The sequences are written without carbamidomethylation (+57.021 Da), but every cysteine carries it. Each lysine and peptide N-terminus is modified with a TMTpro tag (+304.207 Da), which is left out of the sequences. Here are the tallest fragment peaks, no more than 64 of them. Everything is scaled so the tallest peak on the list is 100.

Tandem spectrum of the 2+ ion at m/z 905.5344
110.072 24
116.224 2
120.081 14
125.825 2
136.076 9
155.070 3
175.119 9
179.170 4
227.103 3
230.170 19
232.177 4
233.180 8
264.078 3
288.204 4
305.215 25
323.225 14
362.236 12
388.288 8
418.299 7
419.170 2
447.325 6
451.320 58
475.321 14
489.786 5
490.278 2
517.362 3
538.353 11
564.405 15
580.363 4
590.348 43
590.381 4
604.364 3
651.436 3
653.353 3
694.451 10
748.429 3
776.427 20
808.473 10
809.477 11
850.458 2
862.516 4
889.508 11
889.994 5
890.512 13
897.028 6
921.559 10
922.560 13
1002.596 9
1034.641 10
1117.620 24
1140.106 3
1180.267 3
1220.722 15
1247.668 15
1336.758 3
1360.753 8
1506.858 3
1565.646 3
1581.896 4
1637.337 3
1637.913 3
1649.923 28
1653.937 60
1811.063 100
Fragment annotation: 451.320 = y1 +K, 564.405 = y2 +I, 808.473 = y4 +N(deam)E, 921.559 = y5 +L, 1034.641 = y6 +I, 1220.722 = y7 +W, 362.236 = b1 +G, 475.321 = b2 +I, 590.348 = b3 +D, 776.427 = b4 +W, 889.508 = b5 +I, 1002.596 = b6 +L, 1117.620 = b7 +N(deam), 447.325 = a2, 748.429 = a4, 897.028 = precursor-NH3 2+, 305.215 = tag ion
Call: GIDWILN(deam)EIK - high
Modified residues: deamidation on N7
Formula: C72[13C]14H138N14[15N]4O23
Bond coverage: 9 of 9
Source protein: NADH dehydrogenase [ubiquinone] flavoprotein 1, mitochondrial (NDUFV1, A0A9F2WE51)
Taxon: Python bivittatus
Order taken from the database: none

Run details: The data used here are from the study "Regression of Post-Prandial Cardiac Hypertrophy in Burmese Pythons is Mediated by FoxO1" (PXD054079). The sample was prepared from Python bivittatus. Recorded for this sample: material: heart ventricle tissue; mixed: pooled feeding timepoints (TMT multiplex). Digested with trypsin. MS/MS acquired on Q Exactive HF-X. Processing: isotope clusters collapsed and converted to charge 1; other peaks left as measured.